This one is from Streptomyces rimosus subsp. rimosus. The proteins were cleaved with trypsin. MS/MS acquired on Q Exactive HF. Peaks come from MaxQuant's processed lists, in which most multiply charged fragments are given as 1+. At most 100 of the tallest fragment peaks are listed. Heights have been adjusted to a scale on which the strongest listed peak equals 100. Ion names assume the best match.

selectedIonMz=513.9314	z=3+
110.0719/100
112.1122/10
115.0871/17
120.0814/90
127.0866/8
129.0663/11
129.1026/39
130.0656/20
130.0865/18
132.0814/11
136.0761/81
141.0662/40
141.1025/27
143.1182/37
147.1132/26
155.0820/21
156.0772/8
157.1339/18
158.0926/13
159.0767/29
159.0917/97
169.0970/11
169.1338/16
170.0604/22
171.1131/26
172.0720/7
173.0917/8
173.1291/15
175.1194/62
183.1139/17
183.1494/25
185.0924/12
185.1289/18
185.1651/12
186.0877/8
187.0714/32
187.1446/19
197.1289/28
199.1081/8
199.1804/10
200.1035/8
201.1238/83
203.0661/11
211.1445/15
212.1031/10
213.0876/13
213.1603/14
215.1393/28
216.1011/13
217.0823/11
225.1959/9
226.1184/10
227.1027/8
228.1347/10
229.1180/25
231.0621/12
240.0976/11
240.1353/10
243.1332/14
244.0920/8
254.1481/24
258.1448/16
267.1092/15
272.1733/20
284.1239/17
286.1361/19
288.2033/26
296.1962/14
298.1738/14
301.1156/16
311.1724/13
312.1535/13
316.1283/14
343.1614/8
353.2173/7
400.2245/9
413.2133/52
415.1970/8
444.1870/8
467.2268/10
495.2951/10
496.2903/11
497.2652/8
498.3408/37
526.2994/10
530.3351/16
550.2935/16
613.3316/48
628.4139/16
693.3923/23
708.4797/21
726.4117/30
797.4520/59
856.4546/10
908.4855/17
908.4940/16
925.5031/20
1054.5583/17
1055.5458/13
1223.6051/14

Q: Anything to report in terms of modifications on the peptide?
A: No modifications to list.

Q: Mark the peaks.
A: 147.11 [y1 +K], 413.21 [y3 +HE], 526.30 [y4 +L], 613.33 [y5 +S], 726.41 [y6 +L], 797.45 [y7 +A], 925.50 [y8 +Q], 1054.56 [y9 +E], 187.07 [b2 +AD], 129.10 [y1-H2O], 130.09 [y1-NH3], 258.14 [y2-H2O], 130.07 [y2-NH3^2], 908.49 [y8-NH3], 1223.61 [y10-NH3], 159.08 [a2], 415.20 [internal DIW], 444.19 [internal WEQ], 467.23 [internal SLHE], 110.07 [imm H], 159.09 [imm W]

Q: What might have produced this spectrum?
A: ADIWEQALSLHEK (0.99)

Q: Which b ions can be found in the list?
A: b2.

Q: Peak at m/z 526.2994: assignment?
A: m/z: 526.2994 | Ion: y4 | Description: the last 4 residues (LHEK), charge 1+

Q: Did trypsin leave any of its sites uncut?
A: The peptide contains none.

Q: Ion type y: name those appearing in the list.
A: y1, y3, y4, y5, y6, y7, y8 and y9.